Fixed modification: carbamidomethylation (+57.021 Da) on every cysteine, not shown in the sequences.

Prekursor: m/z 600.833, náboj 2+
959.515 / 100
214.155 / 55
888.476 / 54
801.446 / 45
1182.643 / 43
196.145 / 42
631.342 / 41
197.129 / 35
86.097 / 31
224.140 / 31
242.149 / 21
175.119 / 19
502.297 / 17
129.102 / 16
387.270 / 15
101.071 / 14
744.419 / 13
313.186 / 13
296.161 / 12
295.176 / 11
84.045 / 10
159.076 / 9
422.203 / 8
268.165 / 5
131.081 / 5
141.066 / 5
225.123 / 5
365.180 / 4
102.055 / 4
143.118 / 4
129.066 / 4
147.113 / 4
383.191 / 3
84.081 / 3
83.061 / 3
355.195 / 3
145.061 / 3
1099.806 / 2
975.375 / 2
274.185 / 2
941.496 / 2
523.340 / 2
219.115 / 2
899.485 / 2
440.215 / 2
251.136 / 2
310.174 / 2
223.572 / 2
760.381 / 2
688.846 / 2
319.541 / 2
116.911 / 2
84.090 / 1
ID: QLASGIEDIVR 0.99
Formula: C51H89N15O18
Backbone bonds with an ion: 9 of 10
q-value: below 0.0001
From protein: Helicase domain protein (NVIE_009160, A0A060HNJ9)
Neutral mass: 1199.651 Da
Order taken from the database: Q1-L2
Fragment matches: 84.05 immonium E-18, 86.10 immonium L/I, 101.07 a1, 102.06 immonium E, 131.08 internal AS-28, 141.07 internal AS-18, 145.06 internal SG, 159.08 internal AS, 175.12 y1, 214.16 a2, 224.14 b2-18, 225.12 b2-17, 242.15 b2, 274.19 y2, 295.18 b3-18, 296.16 b3-17, 313.19 b3, 383.19 b4-17, 387.27 y3, 440.22 b5-17, 502.30 y4, 631.34 y5, 744.42 y6, 801.45 y7, 888.48 y8, 941.50 y9-18, 959.52 y9

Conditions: The sample was prepared from Nitrososphaera viennensis EN76. Conditions of this sample: strain: EN76; material: cells; treatment: copper limitation (TETA chelator); time: 13 days; extract: TRIzol protein extract. The peptides result from digestion with trypsin. Data acquired on Q Exactive Plus. The software merged each recognised isotope cluster into one peak at charge 1.